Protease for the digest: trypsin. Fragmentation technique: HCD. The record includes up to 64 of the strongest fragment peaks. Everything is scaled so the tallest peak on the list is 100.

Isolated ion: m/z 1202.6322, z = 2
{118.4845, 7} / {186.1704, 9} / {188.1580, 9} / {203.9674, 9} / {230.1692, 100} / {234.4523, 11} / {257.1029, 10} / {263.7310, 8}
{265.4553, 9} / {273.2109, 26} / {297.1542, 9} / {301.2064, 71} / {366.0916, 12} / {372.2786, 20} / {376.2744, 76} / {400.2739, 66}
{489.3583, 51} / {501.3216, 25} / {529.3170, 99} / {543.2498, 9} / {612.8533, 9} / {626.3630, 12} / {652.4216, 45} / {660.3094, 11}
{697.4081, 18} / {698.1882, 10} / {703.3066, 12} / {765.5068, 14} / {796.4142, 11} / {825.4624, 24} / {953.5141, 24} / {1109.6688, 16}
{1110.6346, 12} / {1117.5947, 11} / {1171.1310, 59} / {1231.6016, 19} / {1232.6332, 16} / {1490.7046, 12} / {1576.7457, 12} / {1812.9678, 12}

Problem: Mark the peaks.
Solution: 230.17 (whole tag) | 529.32 (b3) | 376.27 (y1) | 301.21 (b1) | 400.27 (b2) | 489.36 (y2) | 652.42 (y3) | 273.21 (a1) | 501.32 (a3) | 953.51 (b7) | 825.46 (b6) | 372.28 (a2) | 1231.60 (b9) | 697.41 (b5) | 765.51 (y4) | 626.36 (b4) | 703.31 (internal PAQQYD) | 297.15 (internal PAQ)

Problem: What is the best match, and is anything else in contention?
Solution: [TMT6plex]-AVEPAQQYDM[Oxidation]FNIYIK[TMT6plex], probability 99%

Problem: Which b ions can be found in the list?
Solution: b1, b2, b3, b4, b5, b6, b7 and b9.